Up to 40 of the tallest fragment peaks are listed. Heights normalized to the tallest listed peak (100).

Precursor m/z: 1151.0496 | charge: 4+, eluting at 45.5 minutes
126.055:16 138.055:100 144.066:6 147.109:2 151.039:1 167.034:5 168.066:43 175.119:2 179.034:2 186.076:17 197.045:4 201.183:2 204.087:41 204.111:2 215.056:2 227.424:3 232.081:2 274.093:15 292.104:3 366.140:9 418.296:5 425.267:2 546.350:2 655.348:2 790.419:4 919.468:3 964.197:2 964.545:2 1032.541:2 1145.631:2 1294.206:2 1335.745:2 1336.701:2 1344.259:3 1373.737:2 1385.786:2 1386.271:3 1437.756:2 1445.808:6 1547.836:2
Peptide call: [iTRAQ8plex]-IQEDEILLDK[iTRAQ8plex]N[Glycan:HexNAc4Hex5NeuAc1]ITEHIR
Reliability: 0.90
Calculated mass: 4600.1885 Da
Matched intensity: 83%
Bond coverage: 10 of 16
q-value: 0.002
Protein: Lipid-binding serum glycoprotein N-terminal domain-containing protein (A0A8C2P7J3)
Taxon: Capra hircus
Observed mass: 4600.169 Da
Annotated peaks:
HexNAc fragment oxonium: 138.055
HexNAc-2H2O oxonium: 168.066
HexNAc oxonium: 204.087
HexNAc-H2O oxonium: 186.076
NeuAc-H2O oxonium: 274.093
HexHexNAc oxonium: 366.140
HexNAc fragment oxonium: 144.066
Y1++: 1445.808
b1: 418.296
b4: 790.419
NeuAc oxonium: 292.104
b5: 919.468
Y0++: 1344.259
b9: 1373.737
y3: 425.267
y1: 175.119
Y1+++: 964.197
b2: 546.350
b6: 1032.541
y5: 655.348
b7: 1145.631

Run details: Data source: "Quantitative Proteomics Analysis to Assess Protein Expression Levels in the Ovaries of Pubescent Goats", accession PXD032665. Material from Capra hircus was analysed. Sample conditions: strain: Anhui white goat; material: ovary; itraq mix: prepubertal and pubertal ovaries. Protease: trypsin. Spectra from Q Exactive HF.